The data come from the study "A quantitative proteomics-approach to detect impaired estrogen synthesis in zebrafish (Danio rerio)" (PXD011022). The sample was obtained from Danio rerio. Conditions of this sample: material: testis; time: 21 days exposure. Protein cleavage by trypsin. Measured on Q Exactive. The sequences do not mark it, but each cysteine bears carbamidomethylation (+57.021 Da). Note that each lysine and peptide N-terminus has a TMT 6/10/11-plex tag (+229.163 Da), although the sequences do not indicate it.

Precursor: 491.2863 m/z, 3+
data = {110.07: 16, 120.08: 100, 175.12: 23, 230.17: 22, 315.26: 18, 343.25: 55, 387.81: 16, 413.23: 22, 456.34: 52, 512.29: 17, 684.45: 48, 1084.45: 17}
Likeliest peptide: ILLDEFVTHR
Confidence in the match: very high
Elemental formula: C65[13C]4H111N16[15N]O18; Mass error: -1.8 ppm; Matched intensity: 92%; Backbone bonds with an ion: 6 of 9; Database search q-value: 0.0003; Neutral mass: 1470.837 Da
Ion assignments: Imm-H at 110.07; Imm-F at 120.08; y1 at 175.12; tag ion at 230.17; a1 at 315.26; b1 at 343.25; y3 at 413.23; b2 at 456.34; y4 at 512.29; b4 at 684.45